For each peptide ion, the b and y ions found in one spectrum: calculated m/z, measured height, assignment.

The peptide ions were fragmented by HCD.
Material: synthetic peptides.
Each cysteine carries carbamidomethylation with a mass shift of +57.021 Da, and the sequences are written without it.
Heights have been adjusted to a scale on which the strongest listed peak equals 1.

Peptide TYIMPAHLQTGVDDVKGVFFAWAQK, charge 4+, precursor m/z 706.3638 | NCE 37
147.113   0.21 [y1]
265.118   1.00 [b2]
275.171   0.18 [y2]
346.208   0.32 [y3]
378.202   0.11 [b3]
532.288   0.29 [y4]
591.327   0.14 [y10++]
603.325   0.18 [y5]
640.861   0.04 [y11++]
716.041   0.07 [y19+++]
750.393   0.14 [y6]
772.071   0.07 [y21+++]
805.422   0.07 [y14++]
884.457   0.07 [y16++]
897.462   0.29 [y7]
996.530   0.07 [y8]
1005.028   0.04 [y18++]
1053.552   0.43 [y9]
1181.647   0.14 [y10]

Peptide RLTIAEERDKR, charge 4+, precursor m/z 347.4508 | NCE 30
175.119   0.25 [y1]
186.124   0.03 [b3++]
270.192   0.35 [b2]
287.675   0.09 [y4++]
303.214   0.88 [y2]
352.196   0.28 [y5++]
371.240   0.85 [b3]
416.717   0.23 [y6++]
418.241   0.03 [y3]
452.236   1.00 [y7++]
484.324   0.17 [b4]
508.778   0.15 [y8++]

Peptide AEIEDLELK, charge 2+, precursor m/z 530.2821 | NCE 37
147.113   0.23 [y1]
201.087   1.00 [b2]
260.197   0.60 [y2]
314.171   0.04 [b3]
389.239   0.18 [y3]
502.324   0.34 [y4]
617.350   0.44 [y5]
746.393   0.71 [y6]
859.477   0.50 [y7]
988.520   0.03 [y8]

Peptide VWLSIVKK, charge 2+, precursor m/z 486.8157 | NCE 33
147.113   0.26 [y1]
275.208   0.25 [y2]
286.155   0.52 [b2]
374.276   0.15 [y3]
399.239   0.04 [b3]
437.281   0.13 [y7++]
574.392   0.44 [y5]
599.355   0.03 [b5]
687.476   1.00 [y6]
873.556   0.31 [y7]

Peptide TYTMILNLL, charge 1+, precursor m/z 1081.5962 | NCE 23
366.166   0.05 [b3]
472.313   0.06 [y4]
497.206   0.17 [b4]
610.291   0.36 [b5]
716.438   0.05 [y6]
723.375   0.27 [b6]
837.417   0.45 [b7]
950.502   1.00 [b8]

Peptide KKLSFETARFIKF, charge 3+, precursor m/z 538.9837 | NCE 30
129.102   1.00 [b2++]
166.086   0.38 [y1]
257.197   0.10 [b2]
294.181   0.19 [y2]
370.281   0.06 [b3]
441.763   0.06 [y7++]
506.285   0.05 [y8++]
604.843   0.16 [b10++]
623.335   0.24 [y10++]
661.385   0.58 [b11++]
679.877   0.52 [y11++]
725.432   0.42 [b12++]
743.924   0.62 [y12++]
882.520   0.09 [y7]
1011.562   0.09 [y8]
1245.663   0.06 [y10]

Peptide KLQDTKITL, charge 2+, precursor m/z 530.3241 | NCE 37
132.102   0.33 [y1]
233.150   1.00 [y2]
242.186   0.15 [b2]
346.234   0.04 [y3]
370.245   0.17 [b3]
414.253   0.04 [b7++]
464.777   0.12 [b8++]
485.272   0.31 [b4]
575.376   0.08 [y5]
586.320   0.52 [b5]
690.403   0.06 [y6]
714.414   0.67 [b6]
818.462   0.08 [y7]
827.499   0.19 [b7]
931.546   0.06 [y8]

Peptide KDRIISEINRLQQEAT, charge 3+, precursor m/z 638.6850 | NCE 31
120.066   0.52 [y1]
191.103   0.20 [y2]
244.129   0.01 [b2]
313.703   0.04 [b5++]
320.145   0.03 [y3]
357.219   0.01 [b6++]
400.230   0.02 [b3]
421.740   0.09 [b7++]
448.204   0.03 [y4]
478.282   0.09 [b8++]
535.304   0.02 [b9++]
613.354   0.18 [b10++]
626.398   0.02 [b5]
669.896   0.14 [b11++]
733.926   0.60 [b12++]
797.955   0.57 [b13++]
842.473   0.07 [b7]
845.448   0.03 [y7]
862.476   1.00 [b14++]
897.995   0.50 [b15++]
955.557   0.01 [b8]
959.490   0.04 [y8]